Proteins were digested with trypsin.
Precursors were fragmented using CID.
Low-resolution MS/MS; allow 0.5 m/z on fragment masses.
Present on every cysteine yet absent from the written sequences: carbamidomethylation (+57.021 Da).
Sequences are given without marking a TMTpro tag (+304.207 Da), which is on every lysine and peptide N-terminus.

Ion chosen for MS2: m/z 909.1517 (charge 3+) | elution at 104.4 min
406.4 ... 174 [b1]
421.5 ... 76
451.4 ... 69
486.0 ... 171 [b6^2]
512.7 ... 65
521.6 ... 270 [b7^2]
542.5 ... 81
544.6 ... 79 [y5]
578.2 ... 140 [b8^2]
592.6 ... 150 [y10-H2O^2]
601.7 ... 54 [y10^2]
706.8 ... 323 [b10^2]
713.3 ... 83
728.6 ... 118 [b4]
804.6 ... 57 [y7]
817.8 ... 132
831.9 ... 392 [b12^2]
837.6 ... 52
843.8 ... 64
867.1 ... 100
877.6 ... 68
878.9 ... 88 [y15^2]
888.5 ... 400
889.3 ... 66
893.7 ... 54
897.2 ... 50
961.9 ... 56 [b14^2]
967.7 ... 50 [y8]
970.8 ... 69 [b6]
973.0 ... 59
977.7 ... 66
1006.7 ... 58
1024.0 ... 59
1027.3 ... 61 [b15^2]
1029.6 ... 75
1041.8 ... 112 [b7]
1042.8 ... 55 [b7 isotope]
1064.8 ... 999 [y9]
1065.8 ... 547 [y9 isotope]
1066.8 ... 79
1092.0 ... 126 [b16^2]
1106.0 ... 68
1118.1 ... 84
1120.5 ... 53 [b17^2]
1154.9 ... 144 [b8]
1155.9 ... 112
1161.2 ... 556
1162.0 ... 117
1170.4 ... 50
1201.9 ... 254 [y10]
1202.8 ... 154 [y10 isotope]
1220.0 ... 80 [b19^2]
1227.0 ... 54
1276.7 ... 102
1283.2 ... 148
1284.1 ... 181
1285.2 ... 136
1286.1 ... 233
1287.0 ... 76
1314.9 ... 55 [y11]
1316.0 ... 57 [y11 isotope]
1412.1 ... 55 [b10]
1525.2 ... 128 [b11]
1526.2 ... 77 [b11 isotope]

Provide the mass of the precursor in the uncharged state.
2724.433 Da, from (m/z − 1.00728) × 3.

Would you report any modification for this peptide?
No.

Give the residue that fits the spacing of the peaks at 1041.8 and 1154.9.
Spacing 113.1 -> leucine or isoleucine (L/I), residue mass 113.1.

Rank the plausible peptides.
- TPPQLEALQELHPYMEGAQLR (prob. 99%)

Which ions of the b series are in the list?
b1, b4, b6, b7, b8, b10, b11, b12, b14, b15, b16, b17 and b19.